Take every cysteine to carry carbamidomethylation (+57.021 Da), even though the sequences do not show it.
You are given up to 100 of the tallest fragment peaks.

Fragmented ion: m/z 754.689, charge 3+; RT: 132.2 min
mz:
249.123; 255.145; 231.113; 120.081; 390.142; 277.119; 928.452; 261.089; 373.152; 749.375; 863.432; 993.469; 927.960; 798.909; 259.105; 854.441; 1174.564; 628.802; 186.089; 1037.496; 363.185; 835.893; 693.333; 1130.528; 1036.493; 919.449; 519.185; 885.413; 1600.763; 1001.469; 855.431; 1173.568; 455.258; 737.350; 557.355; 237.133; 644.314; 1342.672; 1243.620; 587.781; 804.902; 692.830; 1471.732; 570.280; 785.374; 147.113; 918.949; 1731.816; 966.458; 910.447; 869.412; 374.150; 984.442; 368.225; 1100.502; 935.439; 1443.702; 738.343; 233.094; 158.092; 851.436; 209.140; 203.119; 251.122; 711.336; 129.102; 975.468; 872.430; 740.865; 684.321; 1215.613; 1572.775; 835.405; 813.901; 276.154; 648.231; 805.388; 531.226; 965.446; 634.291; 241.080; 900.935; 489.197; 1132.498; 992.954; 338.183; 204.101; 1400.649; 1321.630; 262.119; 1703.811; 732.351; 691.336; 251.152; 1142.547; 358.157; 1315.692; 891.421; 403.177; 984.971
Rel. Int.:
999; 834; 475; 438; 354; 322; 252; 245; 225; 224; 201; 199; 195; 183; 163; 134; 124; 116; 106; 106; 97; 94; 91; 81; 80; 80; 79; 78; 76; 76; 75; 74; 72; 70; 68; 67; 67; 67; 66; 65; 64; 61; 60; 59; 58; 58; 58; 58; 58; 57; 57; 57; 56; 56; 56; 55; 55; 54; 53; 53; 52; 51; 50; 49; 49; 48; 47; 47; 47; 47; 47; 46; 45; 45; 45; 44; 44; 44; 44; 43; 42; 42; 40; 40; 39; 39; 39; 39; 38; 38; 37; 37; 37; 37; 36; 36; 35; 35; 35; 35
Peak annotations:
120.081 → imm(F)
233.094 → internal ME-CO
237.133 → y2-H2O
249.123 → a2
251.152 → internal IH
255.145 → y2
259.105 → b2-H2O
261.089 → internal ME
277.119 → b2
338.183 → internal SIH
358.157 → internal EEV
368.225 → y3
390.142 → b3-H2O
403.177 → internal RMD
455.258 → y4
489.197 → internal MEEV
519.185 → b4-H2O
570.280 → y5
628.802 → y11²⁺
648.231 → b5-H2O
684.321 → y12-NH3²⁺
692.830 → y12²⁺
693.333 → y12²⁺ 13C
737.350 → y7-H2O
738.343 → y7-NH3
740.865 → y13-NH3²⁺
749.375 → y13²⁺
798.909 → y14²⁺
854.441 → y8
863.432 → y15²⁺
918.949 → y16-H2O²⁺
919.449 → y16-NH3²⁺
927.960 → y16²⁺
984.971 → y17-NH3²⁺
993.469 → y17²⁺
1100.502 → y10
Best hit: EFMEEVIQRMDVGQDSIHV
Match confidence: 99%
Modified residues: none | Molecular formula: C96H152N26O33S2 | Monoisotopic mass: 2261.0457 Da | Explained intensity: 57% | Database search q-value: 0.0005 | Species: Homo sapiens | Measured neutral mass: 2261.045 Da | Termini: one end was not made by the enzyme

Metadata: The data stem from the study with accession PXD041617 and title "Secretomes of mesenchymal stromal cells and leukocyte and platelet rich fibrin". Sample: Homo sapiens. The sample: material: L-PRF conditioned medium; extract: conditioned medium, 3 kDa ultrafiltration. Protein digestion was performed with trypsin. Instrument = LTQ Orbitrap Elite; fragmentation = HCD.